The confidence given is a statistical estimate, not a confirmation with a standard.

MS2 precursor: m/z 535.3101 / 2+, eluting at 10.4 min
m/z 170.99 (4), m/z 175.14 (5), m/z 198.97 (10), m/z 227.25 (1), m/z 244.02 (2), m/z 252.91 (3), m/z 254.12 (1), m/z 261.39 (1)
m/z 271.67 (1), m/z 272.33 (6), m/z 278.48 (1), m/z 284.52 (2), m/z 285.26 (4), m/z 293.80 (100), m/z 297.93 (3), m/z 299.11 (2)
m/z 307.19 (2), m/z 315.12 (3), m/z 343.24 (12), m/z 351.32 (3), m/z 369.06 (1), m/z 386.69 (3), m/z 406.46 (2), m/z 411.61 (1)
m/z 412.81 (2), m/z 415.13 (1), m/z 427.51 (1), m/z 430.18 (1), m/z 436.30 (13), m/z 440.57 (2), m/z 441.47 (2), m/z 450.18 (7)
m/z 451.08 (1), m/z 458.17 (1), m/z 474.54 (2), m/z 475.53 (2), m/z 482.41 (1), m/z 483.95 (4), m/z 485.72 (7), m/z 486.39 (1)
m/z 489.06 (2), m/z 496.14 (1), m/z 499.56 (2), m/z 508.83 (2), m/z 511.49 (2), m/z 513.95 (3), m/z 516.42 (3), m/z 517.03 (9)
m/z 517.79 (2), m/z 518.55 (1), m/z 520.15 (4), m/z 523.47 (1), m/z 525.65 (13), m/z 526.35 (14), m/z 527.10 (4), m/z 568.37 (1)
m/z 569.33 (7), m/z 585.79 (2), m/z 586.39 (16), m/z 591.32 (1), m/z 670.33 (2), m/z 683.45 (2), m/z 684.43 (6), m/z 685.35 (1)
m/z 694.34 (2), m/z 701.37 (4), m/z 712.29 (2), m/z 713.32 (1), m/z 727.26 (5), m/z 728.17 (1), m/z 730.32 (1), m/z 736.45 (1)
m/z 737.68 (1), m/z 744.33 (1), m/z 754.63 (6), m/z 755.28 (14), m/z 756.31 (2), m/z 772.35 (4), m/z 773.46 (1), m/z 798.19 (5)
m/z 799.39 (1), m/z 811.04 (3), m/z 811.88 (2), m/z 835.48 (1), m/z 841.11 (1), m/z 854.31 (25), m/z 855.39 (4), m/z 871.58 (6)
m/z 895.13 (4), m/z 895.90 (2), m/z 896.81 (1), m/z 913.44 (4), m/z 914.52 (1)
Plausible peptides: {"VVVADSRAPR": 0.99}
Modifications: none | Elemental formula: C45H80N16O14 | Precursor mass error: +1.5 ppm | Matched intensity: 60% | Bonds covered: 7 of 9 | Protein's organism: Trichococcus patagoniensis | Residues whose order the peaks leave open: S6-R7
Marked peaks: 175.14 = y(1), 198.97 = b(2), 272.33 = y(2), 293.80 = y(5)++, 343.24 = y(3), 436.30 = y(8)++, 526.35 = precursor-H2O++, 569.33 = y(5)-NH3, 586.39 = y(5), 683.45 = y(6)-H2O, 684.43 = y(6)-NH3, 685.35 = y(6)-NH3 isotope, 701.37 = y(6), 727.26 = b(7), 728.17 = b(7) isotope, 755.28 = y(7)-NH3, 756.31 = y(7)-NH3 isotope, 772.35 = y(7), 773.46 = y(7) isotope, 854.31 = y(8)-NH3, 855.39 = y(8)-NH3 isotope, 871.58 = y(8)

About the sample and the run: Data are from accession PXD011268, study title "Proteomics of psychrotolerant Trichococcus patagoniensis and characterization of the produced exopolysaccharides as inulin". The sample was taken from Trichococcus patagoniensis. The study examines cold adaptation in the psychrotolerant bacterium Trichococcus patagoniensis, which grows best at 30 °C but can grow below 0 °C and produces exopolysaccharide in the cold. Proteomes of cells grown at 0 °C and 30 °C were compared in quadruplicate cultures. Each sample was split into 4 gel slices, and the exopolysaccharide was characterised. The sample: strain: DSM 18806T; material: cells; treatment: growth at 30 °C; extract: French press lysate, in-gel tryptic digest; fraction: gel slice d. Digestion: trypsin. How were the spectra acquired? On LTQ Orbitrap, using CID. Fragment masses are of low resolution, good to about 0.5 m/z.